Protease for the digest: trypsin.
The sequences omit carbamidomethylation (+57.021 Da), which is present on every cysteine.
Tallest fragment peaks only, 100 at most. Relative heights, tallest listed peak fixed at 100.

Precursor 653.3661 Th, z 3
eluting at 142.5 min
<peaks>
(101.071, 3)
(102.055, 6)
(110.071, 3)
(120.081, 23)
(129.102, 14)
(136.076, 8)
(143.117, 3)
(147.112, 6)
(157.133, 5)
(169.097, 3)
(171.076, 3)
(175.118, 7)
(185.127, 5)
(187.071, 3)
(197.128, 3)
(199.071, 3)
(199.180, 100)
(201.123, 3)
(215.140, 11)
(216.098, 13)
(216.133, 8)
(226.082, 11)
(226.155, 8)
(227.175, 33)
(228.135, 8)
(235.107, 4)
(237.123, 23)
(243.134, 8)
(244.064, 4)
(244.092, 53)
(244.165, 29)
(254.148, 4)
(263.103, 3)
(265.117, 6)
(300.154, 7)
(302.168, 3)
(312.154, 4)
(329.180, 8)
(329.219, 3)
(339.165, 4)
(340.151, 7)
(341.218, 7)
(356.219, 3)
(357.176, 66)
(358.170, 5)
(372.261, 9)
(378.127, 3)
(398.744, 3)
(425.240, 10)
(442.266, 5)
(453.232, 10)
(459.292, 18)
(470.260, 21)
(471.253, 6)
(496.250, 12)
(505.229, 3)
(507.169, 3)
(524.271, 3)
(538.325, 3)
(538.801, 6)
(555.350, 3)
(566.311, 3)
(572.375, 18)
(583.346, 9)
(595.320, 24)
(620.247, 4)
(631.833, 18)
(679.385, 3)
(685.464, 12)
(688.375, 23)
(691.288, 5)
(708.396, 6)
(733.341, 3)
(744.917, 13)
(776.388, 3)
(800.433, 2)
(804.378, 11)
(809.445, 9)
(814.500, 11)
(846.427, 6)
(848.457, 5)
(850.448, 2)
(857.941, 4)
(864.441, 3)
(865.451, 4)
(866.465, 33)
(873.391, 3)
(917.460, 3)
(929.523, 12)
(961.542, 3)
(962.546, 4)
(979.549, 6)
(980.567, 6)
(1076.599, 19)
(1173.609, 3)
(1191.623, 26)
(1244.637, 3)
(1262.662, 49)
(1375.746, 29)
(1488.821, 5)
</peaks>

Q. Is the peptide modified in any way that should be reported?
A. None to report.

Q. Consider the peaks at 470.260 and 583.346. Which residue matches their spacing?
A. The observed gap, 113.086, agrees with the residue mass of leucine or isoleucine (L/I), 113.084.

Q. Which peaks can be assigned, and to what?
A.
- Imm-E, 102.06
- Imm-F, 120.08
- y1-H2O, 129.10
- y1, 147.11
- internal IA-CO, 157.13
- internal IA, 185.13
- internal AD, 187.07
- a2, 199.18
- internal LS, 201.12
- internal EI-CO, 215.14
- internal NE-CO, 216.10
- internal SK, 216.13
- internal NE-H2O, 226.08
- y2-H2O, 226.16
- b2, 227.18
- internal LN, 228.14
- internal DF-CO, 235.11
- internal EI, 243.13
- internal NE, 244.09
- y2, 244.17
- internal DF, 263.10
- internal IAD, 300.15
- internal LSK, 329.22
- internal LNE-H2O, 339.17
- b3, 341.22
- internal EII, 356.22
- internal LNE, 357.18
- y3, 372.26
- internal DFD, 378.13
- y7-H2O++, 398.74
- y4-NH3, 442.27
- b4-NH3, 453.23
- y4, 459.29
- b4, 470.26
- internal FDEL, 505.23
- internal DFDE, 507.17
- y9++, 538.80
- y5-NH3, 555.35
- b5-NH3, 566.31
- y5, 572.38
- b5, 583.35
- y11++, 631.83
- y6, 685.46
- y12++, 688.38
- y13++, 744.92
- y14-H2O++, 800.43
- y14++, 809.45
- y7, 814.50
- y15-NH3++, 857.94
- y15++, 866.47
- y8, 929.52
- p++, 979.55
- y9, 1076.60
- y10-H2O, 1173.61
- y10, 1191.62
- y11-H2O, 1244.64
- y11, 1262.66
- y12, 1375.75
- y13, 1488.82

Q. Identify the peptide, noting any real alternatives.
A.
  LLNEIIADFDELLSKPK [very high]

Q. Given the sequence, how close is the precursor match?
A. The error is -0.4 ppm, given a calculated m/z of 653.3663.

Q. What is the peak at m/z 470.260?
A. The peak at m/z 470.260 comes from b4, that is, the first 4 residues (LLNE), charge 1+.